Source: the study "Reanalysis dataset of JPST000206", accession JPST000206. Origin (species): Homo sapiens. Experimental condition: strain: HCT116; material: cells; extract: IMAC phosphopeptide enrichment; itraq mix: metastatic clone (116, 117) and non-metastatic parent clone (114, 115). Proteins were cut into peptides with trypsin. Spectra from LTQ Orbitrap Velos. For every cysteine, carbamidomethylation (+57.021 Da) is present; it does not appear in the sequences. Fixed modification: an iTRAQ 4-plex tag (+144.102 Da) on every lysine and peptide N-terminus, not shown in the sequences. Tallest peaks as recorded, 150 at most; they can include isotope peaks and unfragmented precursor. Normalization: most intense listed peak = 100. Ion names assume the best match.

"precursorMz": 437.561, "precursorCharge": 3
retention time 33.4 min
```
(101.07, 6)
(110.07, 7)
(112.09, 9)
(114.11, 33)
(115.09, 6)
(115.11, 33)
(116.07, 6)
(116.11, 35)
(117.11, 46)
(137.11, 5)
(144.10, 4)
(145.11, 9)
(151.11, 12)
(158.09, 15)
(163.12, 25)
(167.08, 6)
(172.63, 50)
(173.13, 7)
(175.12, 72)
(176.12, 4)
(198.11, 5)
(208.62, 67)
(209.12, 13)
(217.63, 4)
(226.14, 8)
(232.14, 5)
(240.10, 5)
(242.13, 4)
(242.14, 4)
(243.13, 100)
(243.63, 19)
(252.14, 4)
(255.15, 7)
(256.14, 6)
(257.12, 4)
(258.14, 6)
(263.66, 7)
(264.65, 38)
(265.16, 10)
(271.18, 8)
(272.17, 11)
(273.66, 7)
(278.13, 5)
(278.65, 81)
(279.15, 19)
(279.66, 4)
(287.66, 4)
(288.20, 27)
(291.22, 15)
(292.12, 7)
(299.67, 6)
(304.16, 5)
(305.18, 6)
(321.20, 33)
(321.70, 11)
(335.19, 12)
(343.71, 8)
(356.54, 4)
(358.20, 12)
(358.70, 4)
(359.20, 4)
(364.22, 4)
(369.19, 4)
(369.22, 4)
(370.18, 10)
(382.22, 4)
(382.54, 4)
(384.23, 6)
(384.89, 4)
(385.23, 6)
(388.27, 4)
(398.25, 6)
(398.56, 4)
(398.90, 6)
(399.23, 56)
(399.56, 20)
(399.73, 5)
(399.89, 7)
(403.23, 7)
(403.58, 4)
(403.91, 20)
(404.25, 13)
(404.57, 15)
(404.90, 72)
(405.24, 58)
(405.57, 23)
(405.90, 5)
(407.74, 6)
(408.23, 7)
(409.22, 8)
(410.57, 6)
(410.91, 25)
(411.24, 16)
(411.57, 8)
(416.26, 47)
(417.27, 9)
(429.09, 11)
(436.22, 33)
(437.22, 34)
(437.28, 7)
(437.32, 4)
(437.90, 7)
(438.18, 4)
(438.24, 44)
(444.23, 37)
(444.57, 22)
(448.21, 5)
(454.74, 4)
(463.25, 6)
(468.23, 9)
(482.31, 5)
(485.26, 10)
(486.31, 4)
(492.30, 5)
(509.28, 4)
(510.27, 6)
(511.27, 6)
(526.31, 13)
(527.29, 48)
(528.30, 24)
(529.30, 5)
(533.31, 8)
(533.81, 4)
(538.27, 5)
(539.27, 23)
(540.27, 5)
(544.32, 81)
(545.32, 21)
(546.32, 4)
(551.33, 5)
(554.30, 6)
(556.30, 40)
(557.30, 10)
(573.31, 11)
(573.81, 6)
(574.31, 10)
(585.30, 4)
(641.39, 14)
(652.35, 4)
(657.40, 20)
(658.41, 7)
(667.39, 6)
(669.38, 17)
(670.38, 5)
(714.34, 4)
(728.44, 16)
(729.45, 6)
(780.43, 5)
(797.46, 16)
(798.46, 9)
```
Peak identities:
* 175.12 = y1 +R
* 288.20 = y2 +L
* 416.26 = y3 +Q
* 544.32 = y4 +Q
* 657.40 = y5 +L
* 728.44 = y6 +A
* 151.11 = b1++ +R
* 208.62 = b2++ +D
* 292.12 = b3++ +S[Phospho]
* 448.21 = b6++ +ALQ
* 158.09 = y1-NH3
* 271.18 = y2-NH3
* 398.25 = y3-H2O
* 526.31 = y4-H2O
* 527.29 = y4-NH3
* 485.26 = b3-H3PO4
* 243.13 = b3-H3PO4++
* 556.30 = b4-H3PO4
* 278.65 = b4-H3PO4++
* 669.38 = b5-H3PO4
* 335.19 = b5-H3PO4++
* 463.25 = b7-H3PO4++
* 404.90 = p-H3PO4+++
* 257.12 = QQ internal
* 101.07 = imm. Q
* 112.09 = imm. R-NH3
* 145.11 = whole tag
* 114.11 = reporter
* 115.11 = reporter
* 116.11 = reporter
* 117.11 = reporter
* 176.12 = y1 isotope
* 209.12 = b2++ isotope
* 243.63 = b3-H3PO4++ isotope
* 279.15 = b4-H3PO4++ isotope
* 279.66 = b4-H3PO4++ 2nd isotope
* 405.24 = p-H3PO4+++ isotope
* 405.57 = p-H3PO4+++ 2nd isotope
* 405.90 = p-H3PO4+++ 3rd isotope
* 417.27 = y3 isotope
* 528.30 = y4-NH3 isotope
* 529.30 = y4-NH3 2nd isotope
* 545.32 = y4 isotope
* 546.32 = y4 2nd isotope
* 557.30 = b4-H3PO4 isotope
* 658.41 = y5 isotope
* 670.38 = b5-H3PO4 isotope
* 729.45 = y6 isotope
Possible identities:
1. RDS[Phospho]ALQQLR, probability 0.99
Calculated mass: 1309.6625 Da; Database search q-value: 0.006; Taxon: Homo sapiens; Measured neutral mass: 1309.661 Da